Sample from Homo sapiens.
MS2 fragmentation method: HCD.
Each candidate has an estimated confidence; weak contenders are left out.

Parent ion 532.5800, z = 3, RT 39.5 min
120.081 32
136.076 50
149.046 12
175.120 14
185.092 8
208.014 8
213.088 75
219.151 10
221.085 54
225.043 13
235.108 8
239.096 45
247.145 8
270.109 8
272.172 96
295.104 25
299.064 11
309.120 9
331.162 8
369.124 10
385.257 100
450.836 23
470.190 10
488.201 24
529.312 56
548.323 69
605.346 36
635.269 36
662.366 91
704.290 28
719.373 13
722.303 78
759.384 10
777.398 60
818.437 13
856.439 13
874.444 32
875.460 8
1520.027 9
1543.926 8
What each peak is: 175.120 (y1 +R), 272.172 (y2 +P), 385.257 (y3 +I), 548.323 (y4 +Y), 605.346 (y5 +G), 662.366 (y6 +G), 777.398 (y7 +D), 874.444 (y8 +P), 488.201 (b4), 635.269 (b5 +F), 722.303 (b6 +S), 759.384 (y7-H2O), 856.439 (y8-H2O), 470.190 (b4-H2O), 704.290 (b6-H2O), 185.092 (internal SP), 213.088 (internal PD), 235.108 (internal FS), 270.109 (internal PDG), 120.081 (imm(F)), 136.076 (imm(Y))
Hits: {"KDEDFSPDGGYIPR": "90%"}
Theoretical neutral mass: 1594.7264 Da
Matched intensity: 72%
Backbone bonds with an ion: 10 of 13
Protein match: Thioredoxin domain-containing protein 12 (TXNDC12, O95881)
Organism: Homo sapiens